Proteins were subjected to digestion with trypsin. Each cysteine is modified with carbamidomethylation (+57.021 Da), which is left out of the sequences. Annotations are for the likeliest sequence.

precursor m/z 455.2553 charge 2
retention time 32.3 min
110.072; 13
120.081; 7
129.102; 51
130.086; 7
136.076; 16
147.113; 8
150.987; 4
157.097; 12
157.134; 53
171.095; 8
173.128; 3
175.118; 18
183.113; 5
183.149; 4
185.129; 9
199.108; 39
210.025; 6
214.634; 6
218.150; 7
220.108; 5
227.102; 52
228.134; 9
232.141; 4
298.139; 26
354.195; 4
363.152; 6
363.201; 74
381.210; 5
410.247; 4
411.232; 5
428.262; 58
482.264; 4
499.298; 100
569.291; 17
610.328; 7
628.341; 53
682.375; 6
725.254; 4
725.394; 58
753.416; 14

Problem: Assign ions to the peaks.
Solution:
147.113 → y1
218.150 → y2
381.210 → y3
482.264 → y4
569.291 → y5
682.375 → y6
753.416 → y7
157.097 → b2
228.134 → b3
130.086 → y1-NH3
363.201 → y3-H2O
129.102 → a2
136.076 → imm(Y)

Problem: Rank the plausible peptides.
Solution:
  GVAISTYAK (confidence 99%)

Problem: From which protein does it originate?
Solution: Rho GTPase-activating protein 39 (Arhgap39, P59281, Mus musculus), residues 865 to 873 (other genes whose proteins hold it: 1).

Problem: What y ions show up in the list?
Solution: y1, y2, y3, y4, y5, y6 and y7.

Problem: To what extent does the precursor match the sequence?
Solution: We calculate m/z 455.2556, so the error is -0.8 ppm.

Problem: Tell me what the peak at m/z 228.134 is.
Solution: mz=228.134; ion=b3; description=the first 3 residues (GVA), charge 1+